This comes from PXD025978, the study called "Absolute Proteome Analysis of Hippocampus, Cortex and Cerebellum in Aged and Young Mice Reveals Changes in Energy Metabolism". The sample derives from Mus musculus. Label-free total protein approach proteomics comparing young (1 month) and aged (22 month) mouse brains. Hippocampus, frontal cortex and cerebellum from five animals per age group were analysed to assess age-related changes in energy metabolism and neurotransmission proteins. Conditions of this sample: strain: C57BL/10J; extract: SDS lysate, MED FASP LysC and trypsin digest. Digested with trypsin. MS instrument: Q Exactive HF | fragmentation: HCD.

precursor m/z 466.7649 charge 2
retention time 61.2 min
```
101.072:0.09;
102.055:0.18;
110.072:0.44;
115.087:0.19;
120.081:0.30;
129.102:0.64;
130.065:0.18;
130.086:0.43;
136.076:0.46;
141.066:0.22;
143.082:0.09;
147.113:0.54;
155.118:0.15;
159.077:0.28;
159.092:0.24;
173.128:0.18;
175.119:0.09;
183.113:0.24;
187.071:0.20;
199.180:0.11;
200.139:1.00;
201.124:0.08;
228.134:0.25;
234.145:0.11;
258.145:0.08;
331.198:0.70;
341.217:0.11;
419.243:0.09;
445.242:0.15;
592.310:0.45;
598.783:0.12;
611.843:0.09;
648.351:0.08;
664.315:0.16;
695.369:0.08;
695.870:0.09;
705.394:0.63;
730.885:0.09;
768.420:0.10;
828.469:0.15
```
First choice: NLLFNPSK [99%]
Elemental formula: C43H69N11O12
Calculated mass: 931.5127 Da
Mass error: +2.7 ppm
Bonds covered: 6 of 7
Protein match: Neurofibromin (Nf1, Q04690)
Location: 355-362
Residues whose order the peaks leave open: N1-L2
Fragment ions: 200.139 is a2 | 331.198 is y3 | 129.102 is y1-H2O | 705.394 is y6 | 147.113 is y1 | 592.310 is y5 | 130.086 is y1-NH3 | 120.081 is immonium F | 228.134 is b2 | 445.242 is y4 | 341.217 is b3 | 234.145 is y2